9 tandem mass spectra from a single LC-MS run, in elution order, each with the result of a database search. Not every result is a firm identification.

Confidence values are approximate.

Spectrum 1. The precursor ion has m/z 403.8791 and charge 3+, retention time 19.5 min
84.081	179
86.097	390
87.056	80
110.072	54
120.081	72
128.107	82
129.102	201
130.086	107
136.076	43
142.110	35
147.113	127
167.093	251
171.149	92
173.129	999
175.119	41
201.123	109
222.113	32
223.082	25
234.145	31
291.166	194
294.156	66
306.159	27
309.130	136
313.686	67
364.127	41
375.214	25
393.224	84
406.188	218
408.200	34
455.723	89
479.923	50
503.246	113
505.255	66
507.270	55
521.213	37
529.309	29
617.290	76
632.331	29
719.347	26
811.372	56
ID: SIVVH[Carbamidomethyl]NPDGSK 90%
PTMs: carbamidomethylation on H5
Explained intensity: 73%
Source protein: Superoxide dismutase copper/zinc binding domain-containing protein (DPMN_117744, A0A9D4JL19)
Interpreted peaks:
m/z 173.129: a2
m/z 86.097: immonium L/I
m/z 129.102: y1-H2O
m/z 291.166: y3
m/z 84.081: immonium K-NH3
m/z 309.130: H[Carbamidomethyl]N internal
m/z 147.113: y1
m/z 503.246: y5
m/z 201.123: b2
m/z 130.086: y1-NH3
m/z 455.723: y8^2+
m/z 393.224: VVH[Carbamidomethyl] internal
m/z 87.056: immonium N
m/z 617.290: y6
m/z 505.255: y9^2+
m/z 294.156: VH[Carbamidomethyl] internal
m/z 811.372: y7
m/z 507.270: VVH[Carbamidomethyl]N internal
m/z 110.072: immonium H
m/z 521.213: H[Carbamidomethyl]NPD internal
m/z 408.200: VH[Carbamidomethyl]N internal
m/z 234.145: y2

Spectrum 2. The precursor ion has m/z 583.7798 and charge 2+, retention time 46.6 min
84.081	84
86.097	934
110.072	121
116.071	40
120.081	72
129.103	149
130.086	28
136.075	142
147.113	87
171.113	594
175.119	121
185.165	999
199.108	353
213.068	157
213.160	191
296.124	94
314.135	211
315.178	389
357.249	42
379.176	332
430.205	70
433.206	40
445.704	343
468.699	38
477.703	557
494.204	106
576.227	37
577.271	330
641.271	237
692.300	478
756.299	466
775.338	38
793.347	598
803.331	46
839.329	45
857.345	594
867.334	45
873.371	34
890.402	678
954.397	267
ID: LVPTDFDGM[Oxidation]R 75%
Interpreted peaks:
m/z 185.165: a2
m/z 86.097: immonium L/I
m/z 890.402: y8-CH4SO
m/z 793.347: y7-CH4SO
m/z 171.113: PT-CO internal
m/z 857.345: y7
m/z 477.703: y8^2+
m/z 692.300: y6-CH4SO
m/z 756.299: y6
m/z 315.178: y3-CH4SO
m/z 199.108: PT internal
m/z 445.704: y8-CH4SO^2+
m/z 379.176: y3
m/z 577.271: y5-CH4SO
m/z 954.397: y8
m/z 641.271: y5
m/z 314.135: PTD internal
m/z 213.160: b2
m/z 175.119: y1
m/z 494.204: y4
m/z 296.124: PTD-H2O internal
m/z 120.081: immonium F
m/z 430.205: y4-CH4SO
m/z 839.329: y7-H2O
m/z 468.699: y8-H2O^2+
m/z 576.227: PTDFD internal

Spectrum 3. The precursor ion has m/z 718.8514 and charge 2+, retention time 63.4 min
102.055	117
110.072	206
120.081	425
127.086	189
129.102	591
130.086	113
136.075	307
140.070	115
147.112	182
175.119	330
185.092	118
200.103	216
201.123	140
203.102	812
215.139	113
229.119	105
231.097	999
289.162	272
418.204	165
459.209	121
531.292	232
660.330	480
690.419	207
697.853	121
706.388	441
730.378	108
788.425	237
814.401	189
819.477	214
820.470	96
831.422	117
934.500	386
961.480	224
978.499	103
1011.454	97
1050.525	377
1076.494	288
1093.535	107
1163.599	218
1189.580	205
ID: TELDFK[Carbamyl]ELENR 90%
PTMs: carbamylation on K6
Explained intensity: 54%
Source protein: Filamin-A (DPMN_032751, A0A9D4RKE0)
Interpreted peaks:
m/z 231.097: b2
m/z 203.102: a2
m/z 660.330: y5
m/z 120.081: immonium F
m/z 175.119: y1
m/z 1076.494: y8-NH3
m/z 289.162: y2
m/z 531.292: y4
m/z 961.480: y7-NH3
m/z 1189.580: y9-NH3
m/z 814.401: y6-NH3
m/z 418.204: y3
m/z 201.123: LD-CO internal
m/z 459.209: b4
m/z 102.055: immonium E
m/z 831.422: y6
m/z 1093.535: y8
m/z 229.119: LD internal
m/z 978.499: y7

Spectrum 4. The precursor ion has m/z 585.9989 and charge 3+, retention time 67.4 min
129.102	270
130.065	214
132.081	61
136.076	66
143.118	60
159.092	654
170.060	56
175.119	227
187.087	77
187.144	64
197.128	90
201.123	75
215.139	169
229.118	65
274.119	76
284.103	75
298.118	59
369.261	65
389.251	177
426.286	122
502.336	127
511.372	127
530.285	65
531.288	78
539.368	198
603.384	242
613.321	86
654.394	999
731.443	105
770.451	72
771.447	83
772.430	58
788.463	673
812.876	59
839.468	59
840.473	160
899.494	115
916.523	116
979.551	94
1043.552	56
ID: ELDILKGPLVM[Oxidation]FHAR at M+1 30% / KNSNLITINLGEQRR 15%
Interpreted peaks (first sequence):
m/z 175.119: y1
m/z 215.139: a2
m/z 979.551: y9-CH4SO
m/z 613.321: y5-CH4SO
m/z 531.288: y4 iso1
m/z 530.285: y4
m/z 1043.552: y9

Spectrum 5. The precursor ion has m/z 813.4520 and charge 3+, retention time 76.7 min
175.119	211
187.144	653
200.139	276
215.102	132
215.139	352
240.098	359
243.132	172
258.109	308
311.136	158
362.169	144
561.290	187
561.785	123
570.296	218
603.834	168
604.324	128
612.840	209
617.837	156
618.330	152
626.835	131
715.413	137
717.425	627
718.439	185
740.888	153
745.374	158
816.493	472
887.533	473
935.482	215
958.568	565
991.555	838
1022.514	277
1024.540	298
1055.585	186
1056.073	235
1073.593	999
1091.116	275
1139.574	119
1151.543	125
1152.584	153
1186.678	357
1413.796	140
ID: unknown

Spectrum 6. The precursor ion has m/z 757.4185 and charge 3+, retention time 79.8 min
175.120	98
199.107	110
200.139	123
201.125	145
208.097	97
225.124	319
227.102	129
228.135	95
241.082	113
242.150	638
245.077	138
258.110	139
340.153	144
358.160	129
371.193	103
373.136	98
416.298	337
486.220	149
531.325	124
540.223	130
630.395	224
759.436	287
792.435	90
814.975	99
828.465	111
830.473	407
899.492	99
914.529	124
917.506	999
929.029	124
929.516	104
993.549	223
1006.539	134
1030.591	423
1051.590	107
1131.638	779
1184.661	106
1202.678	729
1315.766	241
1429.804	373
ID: IQEDIAK[Carbamyl]NLATLSAEVDRLK 85%
PTMs: carbamylation on K7
Explained intensity: 83%
Source protein: Apple domain-containing protein (DPMN_062230, A0A9D4C9F4)
Interpreted peaks:
m/z 917.506: y8
m/z 1131.638: y10
m/z 1202.678: y11
m/z 242.150: b2
m/z 1030.591: y9
m/z 830.473: y7
m/z 1429.804: y13
m/z 416.298: y3
m/z 225.124: b2-NH3
m/z 759.436: y6
m/z 1315.766: y12
m/z 630.395: y5
m/z 486.220: b4
m/z 201.125: LS internal
m/z 340.153: EDI-H2O internal
m/z 258.110: QE internal
m/z 245.077: ED internal
m/z 1006.539: y18-NH3^2+
m/z 358.160: EDI internal
m/z 531.325: y4
m/z 200.139: y3-NH3^2+
m/z 1184.661: y11-H2O
m/z 371.193: b3
m/z 899.492: y8-H2O
m/z 373.136: QED internal
m/z 228.135: NL internal
m/z 792.435: y14-NH3^2+

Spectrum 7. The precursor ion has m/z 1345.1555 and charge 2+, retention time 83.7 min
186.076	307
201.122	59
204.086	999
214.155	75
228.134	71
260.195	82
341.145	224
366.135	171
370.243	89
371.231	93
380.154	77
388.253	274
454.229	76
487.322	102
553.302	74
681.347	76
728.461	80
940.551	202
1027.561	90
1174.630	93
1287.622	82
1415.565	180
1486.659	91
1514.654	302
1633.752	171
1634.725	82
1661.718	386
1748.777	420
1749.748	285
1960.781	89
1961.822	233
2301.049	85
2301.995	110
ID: DGDRFWYENTMVFSPDQLVQLK at M+1 90%
PTMs: none
Explained intensity: 42%
Source protein: Peroxidasin (DPMN_039541, A0A9D4CW58)
Interpreted peaks:
m/z 1661.718: b13
m/z 1514.654: b12
m/z 388.253: y3
m/z 341.145: PDQ internal
m/z 940.551: y8
m/z 1415.565: b11
m/z 487.322: y4
m/z 371.231: y3-NH3
m/z 1174.630: y10
m/z 1027.561: y9
m/z 1960.781: b16
m/z 370.243: y3-H2O
m/z 2301.049: b19
m/z 260.195: y2
m/z 728.461: y6
m/z 454.229: PDQL internal

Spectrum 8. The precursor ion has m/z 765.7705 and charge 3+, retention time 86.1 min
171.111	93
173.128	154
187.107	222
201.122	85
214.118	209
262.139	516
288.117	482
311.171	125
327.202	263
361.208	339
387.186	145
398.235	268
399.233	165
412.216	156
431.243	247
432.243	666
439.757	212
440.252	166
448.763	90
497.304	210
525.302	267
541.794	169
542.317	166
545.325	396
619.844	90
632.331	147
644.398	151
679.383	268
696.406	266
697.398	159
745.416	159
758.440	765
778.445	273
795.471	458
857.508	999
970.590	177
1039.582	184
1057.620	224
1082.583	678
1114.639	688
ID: TPVNLK[Carbamyl]VTADVGSLVNVLAVDK 90%
PTMs: carbamylation on K6
Explained intensity: 89%
Source protein: Uncharacterized protein (DPMN_108715, A0A9D4K9F4)
Interpreted peaks:
m/z 857.508: y8
m/z 758.440: y7
m/z 1114.639: y11
m/z 1082.583: b10
m/z 432.243: y4
m/z 262.139: y2
m/z 288.117: TAD internal
m/z 795.471: b7
m/z 545.325: y5
m/z 361.208: y3
m/z 778.445: b7-NH3
m/z 398.235: b7^2+
m/z 679.383: b6-NH3
m/z 525.302: b5
m/z 696.406: b6
m/z 327.202: VNL internal
m/z 1057.620: y10
m/z 439.757: b8-H2O^2+
m/z 497.304: a5
m/z 214.118: VN internal
m/z 970.590: y9
m/z 541.794: b10^2+
m/z 440.252: b8-NH3^2+
m/z 399.233: NLK[Carbamyl] internal
m/z 412.216: b4
m/z 173.128: VT-CO internal
m/z 644.398: y6
m/z 387.186: VTAD internal
m/z 311.171: PVN internal
m/z 171.111: a2
m/z 619.844: b12^2+
m/z 448.763: b8^2+
m/z 201.122: VT internal

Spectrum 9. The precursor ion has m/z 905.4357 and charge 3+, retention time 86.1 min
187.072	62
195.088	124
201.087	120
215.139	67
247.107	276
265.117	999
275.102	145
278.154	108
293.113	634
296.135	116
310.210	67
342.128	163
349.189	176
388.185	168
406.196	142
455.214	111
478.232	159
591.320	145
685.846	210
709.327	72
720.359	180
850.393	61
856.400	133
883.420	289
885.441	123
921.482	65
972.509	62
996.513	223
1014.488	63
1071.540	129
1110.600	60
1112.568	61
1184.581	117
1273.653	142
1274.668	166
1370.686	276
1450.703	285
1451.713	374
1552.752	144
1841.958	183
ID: EYIFDQAVGHTPEDILYEIEAMK at M+3 80% / EYIFDQ[Deamidated]AVGHTPEDILYEIEAMK at M+2 10%
Source protein: Uncharacterized protein (DPMN_045246, A0A9D4HZQ6)
Interpreted peaks (first sequence):
m/z 265.117: a2
m/z 293.113: b2
m/z 1451.713: y12 iso1
m/z 883.420: y7
m/z 1450.703: y12
m/z 996.513: y8
m/z 720.359: y6
m/z 349.189: y3
m/z 388.185: b3-H2O
m/z 342.128: PED internal
m/z 478.232: y4
m/z 275.102: b2-H2O
m/z 591.320: y5
m/z 406.196: b3
m/z 195.088: GH internal
m/z 201.087: EA internal
m/z 296.135: GHT internal
m/z 455.214: PEDI internal
m/z 278.154: y2

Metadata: Biological source: Dreissena polymorpha. Proteolysis: trypsin. The mass spectrometer was Q Exactive HF.